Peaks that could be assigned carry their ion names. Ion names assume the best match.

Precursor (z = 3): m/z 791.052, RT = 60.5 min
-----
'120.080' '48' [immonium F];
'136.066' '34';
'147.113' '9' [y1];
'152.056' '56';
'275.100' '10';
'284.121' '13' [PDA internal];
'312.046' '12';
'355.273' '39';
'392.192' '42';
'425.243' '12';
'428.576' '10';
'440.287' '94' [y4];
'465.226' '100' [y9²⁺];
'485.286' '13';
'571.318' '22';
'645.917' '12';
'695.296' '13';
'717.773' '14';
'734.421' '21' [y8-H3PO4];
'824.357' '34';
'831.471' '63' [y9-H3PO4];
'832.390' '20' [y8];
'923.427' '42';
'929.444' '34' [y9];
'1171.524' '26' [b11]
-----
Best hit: ISFPPSC[+57.0215]PDAVVATPPGAS[+79.9663]PPVK
Match confidence: 0.60
Other possibilities: none
Measured neutral mass: 2370.134 Da

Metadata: Sample species: Homo sapiens. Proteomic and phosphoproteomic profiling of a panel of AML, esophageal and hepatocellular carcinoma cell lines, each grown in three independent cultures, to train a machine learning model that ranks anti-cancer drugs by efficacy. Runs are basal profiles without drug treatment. Protein cleavage by trypsin. The peptides were measured on Q Exactive Plus.